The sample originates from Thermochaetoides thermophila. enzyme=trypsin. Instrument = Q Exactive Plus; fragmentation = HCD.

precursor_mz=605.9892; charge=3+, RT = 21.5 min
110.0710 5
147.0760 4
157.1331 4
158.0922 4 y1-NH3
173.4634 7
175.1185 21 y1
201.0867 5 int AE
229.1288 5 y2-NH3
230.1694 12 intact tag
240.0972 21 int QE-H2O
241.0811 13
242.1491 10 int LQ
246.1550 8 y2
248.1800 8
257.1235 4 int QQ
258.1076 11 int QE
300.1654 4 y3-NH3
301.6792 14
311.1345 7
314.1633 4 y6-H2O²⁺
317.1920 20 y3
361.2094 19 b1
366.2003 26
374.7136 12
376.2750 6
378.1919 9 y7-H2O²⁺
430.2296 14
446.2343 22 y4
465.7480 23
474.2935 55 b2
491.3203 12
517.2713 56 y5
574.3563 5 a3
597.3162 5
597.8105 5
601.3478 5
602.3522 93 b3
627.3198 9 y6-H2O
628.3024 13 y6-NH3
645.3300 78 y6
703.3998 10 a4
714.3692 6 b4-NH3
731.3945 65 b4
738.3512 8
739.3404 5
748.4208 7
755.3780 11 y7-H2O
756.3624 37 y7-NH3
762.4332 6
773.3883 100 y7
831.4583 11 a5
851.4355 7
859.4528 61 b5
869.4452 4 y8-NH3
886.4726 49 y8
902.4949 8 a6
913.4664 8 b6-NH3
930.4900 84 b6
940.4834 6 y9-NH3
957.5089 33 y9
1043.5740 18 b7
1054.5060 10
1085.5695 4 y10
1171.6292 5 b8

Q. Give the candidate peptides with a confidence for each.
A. [+229.1629]-MLQEQALQQAEAAR
Confidence: 99%